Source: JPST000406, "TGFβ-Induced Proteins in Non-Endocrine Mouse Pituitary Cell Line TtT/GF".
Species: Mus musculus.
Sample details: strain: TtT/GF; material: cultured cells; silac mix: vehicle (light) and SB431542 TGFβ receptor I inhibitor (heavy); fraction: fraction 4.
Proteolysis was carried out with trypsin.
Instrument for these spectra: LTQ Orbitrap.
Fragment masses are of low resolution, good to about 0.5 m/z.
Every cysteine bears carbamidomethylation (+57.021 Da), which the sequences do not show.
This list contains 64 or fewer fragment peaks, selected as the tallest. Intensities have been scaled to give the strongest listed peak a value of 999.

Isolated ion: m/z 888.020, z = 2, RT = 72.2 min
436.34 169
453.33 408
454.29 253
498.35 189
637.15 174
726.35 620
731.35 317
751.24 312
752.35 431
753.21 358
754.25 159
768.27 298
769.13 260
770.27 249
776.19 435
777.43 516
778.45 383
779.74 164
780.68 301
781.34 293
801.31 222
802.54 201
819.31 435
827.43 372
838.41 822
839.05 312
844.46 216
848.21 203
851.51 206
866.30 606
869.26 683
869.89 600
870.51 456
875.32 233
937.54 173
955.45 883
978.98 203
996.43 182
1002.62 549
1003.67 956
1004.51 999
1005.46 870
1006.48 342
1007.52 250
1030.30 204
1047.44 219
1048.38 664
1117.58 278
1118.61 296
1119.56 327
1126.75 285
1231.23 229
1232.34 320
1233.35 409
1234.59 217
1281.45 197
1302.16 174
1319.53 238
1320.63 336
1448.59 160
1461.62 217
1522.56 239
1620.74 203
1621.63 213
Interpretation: SLILSEK(+6)EVLDLFEK(+6) (55%); alternatively other (45%)
Observed mass: 1774.025 Da
What each peak is:
y12++: 731.35
b7+: 777.43
y14++: 844.46
y7+: 869.26
b10+: 1118.61
y12+: 1461.62